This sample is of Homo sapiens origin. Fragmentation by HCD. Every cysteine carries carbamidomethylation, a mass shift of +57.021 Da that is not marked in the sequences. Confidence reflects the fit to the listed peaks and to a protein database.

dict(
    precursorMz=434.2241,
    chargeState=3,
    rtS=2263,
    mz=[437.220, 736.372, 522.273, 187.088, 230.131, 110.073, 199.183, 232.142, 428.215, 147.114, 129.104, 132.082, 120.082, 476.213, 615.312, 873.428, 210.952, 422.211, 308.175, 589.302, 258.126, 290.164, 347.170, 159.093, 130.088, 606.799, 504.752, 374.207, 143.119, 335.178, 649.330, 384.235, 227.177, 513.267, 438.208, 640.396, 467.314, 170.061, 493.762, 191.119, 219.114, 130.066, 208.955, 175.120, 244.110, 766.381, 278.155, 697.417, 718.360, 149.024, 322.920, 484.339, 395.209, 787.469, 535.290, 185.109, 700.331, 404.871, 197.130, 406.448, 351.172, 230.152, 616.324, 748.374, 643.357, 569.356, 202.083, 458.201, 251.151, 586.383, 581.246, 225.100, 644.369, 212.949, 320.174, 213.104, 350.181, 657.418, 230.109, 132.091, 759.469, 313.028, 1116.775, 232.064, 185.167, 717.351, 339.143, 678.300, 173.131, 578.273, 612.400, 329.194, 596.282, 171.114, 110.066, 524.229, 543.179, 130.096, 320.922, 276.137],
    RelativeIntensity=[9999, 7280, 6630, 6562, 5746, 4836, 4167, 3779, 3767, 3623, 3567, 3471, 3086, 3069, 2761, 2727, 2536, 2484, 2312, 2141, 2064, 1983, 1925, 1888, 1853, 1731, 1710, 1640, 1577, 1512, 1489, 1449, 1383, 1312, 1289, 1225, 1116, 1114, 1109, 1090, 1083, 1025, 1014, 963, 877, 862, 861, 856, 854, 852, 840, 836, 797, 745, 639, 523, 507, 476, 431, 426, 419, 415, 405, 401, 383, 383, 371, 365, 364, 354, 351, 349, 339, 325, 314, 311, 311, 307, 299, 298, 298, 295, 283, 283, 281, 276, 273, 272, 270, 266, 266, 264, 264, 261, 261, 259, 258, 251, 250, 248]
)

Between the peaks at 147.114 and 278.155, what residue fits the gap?
gap=131.041; residue=methionine (M); residue mass=131.040

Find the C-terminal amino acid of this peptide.
Lysine, K.

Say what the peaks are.
imm H = 110.073, y1-H2O = 129.104, y1-NH3 = 130.088, internal GL-CO = 143.119, y1 = 147.114, imm W = 159.093, internal GL = 171.114, internal SN = 202.083, internal HS = 225.100, a2 = 230.131, internal WG = 244.110, internal LH = 251.151, b2 = 258.126, y2 = 278.155, internal GLH = 308.175, y3 = 335.178, internal HSN = 339.143, internal GLHS = 395.209, y4 = 422.211, y8^2 = 437.220, y9^2 = 493.762, y10-H2O^2 = 513.267, y10^2 = 522.273, y5 = 535.290, y11-NH3^2 = 606.799, y11^2 = 615.312, y7-H2O = 718.360, y7 = 736.372, y8 = 873.428

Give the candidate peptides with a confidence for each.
{"AWGLHSNISGMK": 0.99}

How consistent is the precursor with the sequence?
Compared with the calculated m/z (434.2204), the error amounts to +8.5 ppm.

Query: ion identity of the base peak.
It is y8^2 at m/z 437.220: the last 8 residues (HSNISGMK), charge 2+.